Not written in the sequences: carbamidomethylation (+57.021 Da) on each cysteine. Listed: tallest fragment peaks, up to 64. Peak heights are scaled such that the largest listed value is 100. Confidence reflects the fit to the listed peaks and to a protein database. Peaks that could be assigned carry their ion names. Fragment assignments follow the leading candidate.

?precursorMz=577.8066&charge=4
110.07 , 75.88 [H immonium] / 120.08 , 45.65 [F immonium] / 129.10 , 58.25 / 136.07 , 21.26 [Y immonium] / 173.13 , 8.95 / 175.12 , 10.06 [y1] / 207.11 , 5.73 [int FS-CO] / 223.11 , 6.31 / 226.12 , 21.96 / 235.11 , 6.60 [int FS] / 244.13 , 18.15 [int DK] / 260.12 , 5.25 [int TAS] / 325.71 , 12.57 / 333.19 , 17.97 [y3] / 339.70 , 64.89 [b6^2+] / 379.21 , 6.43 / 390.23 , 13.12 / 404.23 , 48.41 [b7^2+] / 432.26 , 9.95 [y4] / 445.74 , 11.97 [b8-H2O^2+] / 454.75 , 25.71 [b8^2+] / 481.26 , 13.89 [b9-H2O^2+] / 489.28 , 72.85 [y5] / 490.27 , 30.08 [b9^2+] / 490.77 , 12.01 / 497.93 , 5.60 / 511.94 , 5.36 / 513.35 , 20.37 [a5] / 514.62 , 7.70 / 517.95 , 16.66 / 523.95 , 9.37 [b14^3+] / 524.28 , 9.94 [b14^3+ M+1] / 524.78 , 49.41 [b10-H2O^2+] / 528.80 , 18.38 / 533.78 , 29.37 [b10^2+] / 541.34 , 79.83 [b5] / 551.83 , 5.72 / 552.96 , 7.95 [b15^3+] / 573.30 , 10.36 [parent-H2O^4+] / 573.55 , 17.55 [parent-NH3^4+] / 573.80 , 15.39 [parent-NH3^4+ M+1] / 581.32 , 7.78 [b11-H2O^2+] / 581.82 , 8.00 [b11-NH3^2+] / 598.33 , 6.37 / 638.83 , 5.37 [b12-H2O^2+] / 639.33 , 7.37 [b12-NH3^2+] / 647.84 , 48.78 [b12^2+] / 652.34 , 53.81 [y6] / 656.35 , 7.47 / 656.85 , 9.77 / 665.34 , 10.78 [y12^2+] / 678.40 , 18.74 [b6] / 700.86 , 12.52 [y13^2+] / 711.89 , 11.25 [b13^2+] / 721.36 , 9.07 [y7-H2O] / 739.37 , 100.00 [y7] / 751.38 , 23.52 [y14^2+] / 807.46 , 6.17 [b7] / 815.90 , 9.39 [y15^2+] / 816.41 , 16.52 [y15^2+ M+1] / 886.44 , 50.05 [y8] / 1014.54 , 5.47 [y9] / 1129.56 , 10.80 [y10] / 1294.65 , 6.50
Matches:
1) RLTGLHETASIDKFSYGVASR, probability 99%
Modifications: none; Theoretical neutral mass: 2307.1971 Da; Precursor mass error: +0.1 ppm; Cleavages seen: 15 of 20; Order not shown by the fragments: R1-L5, A19-S20

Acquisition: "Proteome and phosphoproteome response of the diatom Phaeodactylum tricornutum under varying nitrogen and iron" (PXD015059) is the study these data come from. Proteolytic enzyme: trypsin. Instrument used: LTQ Orbitrap Velos.